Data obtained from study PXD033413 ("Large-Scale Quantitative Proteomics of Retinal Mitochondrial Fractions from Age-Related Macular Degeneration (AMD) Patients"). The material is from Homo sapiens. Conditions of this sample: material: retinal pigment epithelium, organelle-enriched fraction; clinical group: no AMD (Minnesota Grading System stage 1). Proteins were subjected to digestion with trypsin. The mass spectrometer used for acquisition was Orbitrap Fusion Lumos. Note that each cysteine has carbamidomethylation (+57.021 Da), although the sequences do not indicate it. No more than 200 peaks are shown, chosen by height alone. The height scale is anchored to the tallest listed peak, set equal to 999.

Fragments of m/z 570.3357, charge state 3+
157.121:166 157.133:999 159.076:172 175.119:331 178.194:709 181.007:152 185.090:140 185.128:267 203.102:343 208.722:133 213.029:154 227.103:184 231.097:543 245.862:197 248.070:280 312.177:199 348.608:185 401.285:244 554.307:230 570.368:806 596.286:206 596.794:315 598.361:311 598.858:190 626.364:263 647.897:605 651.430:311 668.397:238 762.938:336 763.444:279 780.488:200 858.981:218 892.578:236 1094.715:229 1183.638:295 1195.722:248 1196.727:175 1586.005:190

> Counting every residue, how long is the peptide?
15 residues.

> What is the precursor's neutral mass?
Using (m/z − 1.00728) × 3, the mass is 1707.985 Da.

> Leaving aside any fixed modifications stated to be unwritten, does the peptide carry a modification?
The answer is no.

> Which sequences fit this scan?
AITEVTTTLQHILIR
P(correct): 99%
Not ruled out: none

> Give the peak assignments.
157.133 a_2, 175.119 y_1, 185.128 b_2, 401.285 y_3, 598.361 y_10^2+, 598.858 y_10^2+ isotope, 647.897 y_11^2+, 651.430 y_5, 762.938 y_13^2+, 763.444 y_13^2+ isotope, 892.578 y_7, 1195.722 y_10, 1196.727 y_10 isotope

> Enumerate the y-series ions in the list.
y1, y3, y5, y7, y10, y11 and y13.